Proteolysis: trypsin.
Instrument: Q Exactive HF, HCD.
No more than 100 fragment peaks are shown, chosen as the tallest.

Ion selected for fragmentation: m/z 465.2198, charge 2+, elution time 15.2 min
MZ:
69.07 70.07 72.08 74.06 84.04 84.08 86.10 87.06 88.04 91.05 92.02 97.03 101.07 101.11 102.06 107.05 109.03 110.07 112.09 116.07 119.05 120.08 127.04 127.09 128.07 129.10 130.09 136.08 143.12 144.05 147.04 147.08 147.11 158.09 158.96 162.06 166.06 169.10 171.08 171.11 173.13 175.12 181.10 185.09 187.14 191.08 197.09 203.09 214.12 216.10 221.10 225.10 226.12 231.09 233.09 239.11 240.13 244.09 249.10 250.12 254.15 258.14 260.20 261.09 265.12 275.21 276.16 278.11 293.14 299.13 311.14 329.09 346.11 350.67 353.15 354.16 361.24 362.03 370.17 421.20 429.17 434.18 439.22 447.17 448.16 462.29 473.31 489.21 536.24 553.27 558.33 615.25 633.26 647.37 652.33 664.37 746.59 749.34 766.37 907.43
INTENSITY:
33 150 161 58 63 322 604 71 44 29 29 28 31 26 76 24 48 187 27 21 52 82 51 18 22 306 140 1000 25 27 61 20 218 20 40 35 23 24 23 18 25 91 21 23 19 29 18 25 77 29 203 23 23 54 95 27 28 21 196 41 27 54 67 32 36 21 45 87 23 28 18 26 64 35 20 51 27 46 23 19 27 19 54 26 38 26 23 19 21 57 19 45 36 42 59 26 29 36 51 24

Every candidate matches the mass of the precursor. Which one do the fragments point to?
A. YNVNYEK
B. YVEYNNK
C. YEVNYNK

Answer: A

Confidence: near certain, 99%
Fragment annotation: [(72.08, "imm(V)"), (84.04, "imm(E-H2O)"), (84.08, "imm(K-NH3)"), (87.06, "imm(N)"), (101.11, "imm(K)"), (102.06, "imm(E)"), (129.10, "y(1)-H2O"), (130.09, "y(1)-NH3"), (136.08, "imm(Y)"), (147.11, "y(1)"), (250.12, "a(2)"), (258.14, "y(2)-H2O"), (261.09, "b(2)-NH3"), (276.16, "y(2)"), (278.11, "b(2)"), (439.22, "y(3)"), (536.24, "y(4)-NH3"), (553.27, "y(4)"), (652.33, "y(5)"), (749.34, "y(6)-NH3"), (766.37, "y(6)")]